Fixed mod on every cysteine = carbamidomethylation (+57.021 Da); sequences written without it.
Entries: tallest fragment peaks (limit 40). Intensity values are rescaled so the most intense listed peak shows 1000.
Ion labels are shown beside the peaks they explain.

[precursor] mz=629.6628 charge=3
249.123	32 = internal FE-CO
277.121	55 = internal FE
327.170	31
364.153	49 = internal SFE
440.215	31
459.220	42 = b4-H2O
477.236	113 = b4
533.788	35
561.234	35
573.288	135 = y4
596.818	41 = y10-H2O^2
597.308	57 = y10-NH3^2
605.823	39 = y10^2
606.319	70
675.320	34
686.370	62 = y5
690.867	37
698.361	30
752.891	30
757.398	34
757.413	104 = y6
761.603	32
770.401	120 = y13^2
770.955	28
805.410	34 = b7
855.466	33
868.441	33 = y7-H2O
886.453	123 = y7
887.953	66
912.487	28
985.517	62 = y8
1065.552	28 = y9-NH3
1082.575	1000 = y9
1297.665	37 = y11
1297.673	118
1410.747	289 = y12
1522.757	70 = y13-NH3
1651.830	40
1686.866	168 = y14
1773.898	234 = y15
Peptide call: ISFELSQPVEAINHFR - 0.99
Modifications: none
Intensity explained: 80%
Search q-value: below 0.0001
Precursor neutral mass: 1885.967 Da
Order taken from the database: N13-R16

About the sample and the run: Sample source (organism): Adineta vaga. Recorded for this sample: material: whole animal soluble protein extract. Proteins were proteolysed with trypsin. Which instrument? timsTOF Pro.